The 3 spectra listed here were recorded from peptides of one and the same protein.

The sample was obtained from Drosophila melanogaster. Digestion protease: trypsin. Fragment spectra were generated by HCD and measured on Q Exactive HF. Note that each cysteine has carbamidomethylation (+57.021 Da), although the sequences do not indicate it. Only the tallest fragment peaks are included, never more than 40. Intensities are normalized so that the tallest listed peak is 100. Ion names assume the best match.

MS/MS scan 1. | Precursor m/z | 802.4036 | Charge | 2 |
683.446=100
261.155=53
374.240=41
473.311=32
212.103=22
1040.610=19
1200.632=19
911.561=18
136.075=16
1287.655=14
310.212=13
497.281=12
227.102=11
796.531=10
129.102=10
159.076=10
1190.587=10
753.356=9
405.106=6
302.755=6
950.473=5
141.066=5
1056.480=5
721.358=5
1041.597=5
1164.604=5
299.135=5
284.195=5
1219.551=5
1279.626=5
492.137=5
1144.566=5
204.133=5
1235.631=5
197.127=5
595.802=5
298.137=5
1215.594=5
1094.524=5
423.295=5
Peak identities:
- y1-H2O, 129.102
- b2-H2O, 141.066
- b2, 159.076
- y2, 204.133
- b3-H2O, 212.103
- y3, 261.155
- b4-H2O, 299.135
- int. PIV, 310.212
- y4, 374.240
- int. CED, 405.106
- int. IPIV, 423.295
- y5, 473.311
- int. SCED, 492.137
- y7, 683.446
- y8, 796.531
- y9, 911.561
- y10, 1040.610
- y11, 1200.632
- y12, 1287.655
Suggested sequence: GTASSCEDIPIVIGGK (0.99)

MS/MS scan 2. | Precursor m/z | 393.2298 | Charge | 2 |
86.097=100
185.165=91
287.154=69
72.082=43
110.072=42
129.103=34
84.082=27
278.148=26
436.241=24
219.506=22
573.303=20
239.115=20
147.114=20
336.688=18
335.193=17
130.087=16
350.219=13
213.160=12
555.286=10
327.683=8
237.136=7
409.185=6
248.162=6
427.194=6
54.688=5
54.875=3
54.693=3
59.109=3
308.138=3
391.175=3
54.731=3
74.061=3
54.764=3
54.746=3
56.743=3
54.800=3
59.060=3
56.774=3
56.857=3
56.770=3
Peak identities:
- immonium V, 72.082
- immonium T, 74.061
- immonium K-NH3, 84.082
- immonium L/I, 86.097
- immonium H, 110.072
- y1-H2O, 129.103
- y1-NH3, 130.087
- y1, 147.114
- a2, 185.165
- b2, 213.160
- int. VH, 237.136
- int. HT, 239.115
- y2, 248.162
- y5-H2O^2, 278.148
- y5^2, 287.154
- y6-H2O^2, 327.683
- y3, 335.193
- y6^2, 336.688
- b3, 350.219
- int. HTST, 427.194
- y4, 436.241
- y5-H2O, 555.286
- y5, 573.303
Suggested sequence: LVHTSTK (0.99)

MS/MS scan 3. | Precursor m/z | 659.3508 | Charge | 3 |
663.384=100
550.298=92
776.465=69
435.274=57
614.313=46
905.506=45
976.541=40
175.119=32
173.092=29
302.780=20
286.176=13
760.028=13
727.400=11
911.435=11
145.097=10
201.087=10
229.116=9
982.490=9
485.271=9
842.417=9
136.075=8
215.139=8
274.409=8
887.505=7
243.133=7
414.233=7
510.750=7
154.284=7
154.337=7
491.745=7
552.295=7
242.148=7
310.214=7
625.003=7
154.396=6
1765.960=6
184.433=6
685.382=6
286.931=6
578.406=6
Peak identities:
- a2, 145.097
- b2, 173.092
- y1, 175.119
- int. AE, 201.087
- int. EI-CO, 215.139
- int. ID, 229.116
- int. IQ, 242.148
- int. EI, 243.133
- b3, 286.176
- b4, 414.233
- y3, 435.274
- b5, 485.271
- y4, 550.298
- b6, 614.313
- y5, 663.384
- b7, 727.400
- y6, 776.465
- b8, 842.417
- y7-H2O, 887.505
- y7, 905.506
- b9-H2O, 911.435
- y8, 976.541
- b10-H2O, 982.490
Suggested sequence: TAIQAEIDSAAELIDFIR (0.99)

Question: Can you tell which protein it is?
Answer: Multifunctional fusion protein (P5CDh1, Q8T3P0).

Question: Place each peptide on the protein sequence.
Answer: GTASSCEDIPIVIGGK (65-80), TAIQAEIDSAAELIDFIR (163-180), LVHTSTK (479-485).

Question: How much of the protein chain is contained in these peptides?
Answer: They cover 7% of the protein, 41 of its 574 residues.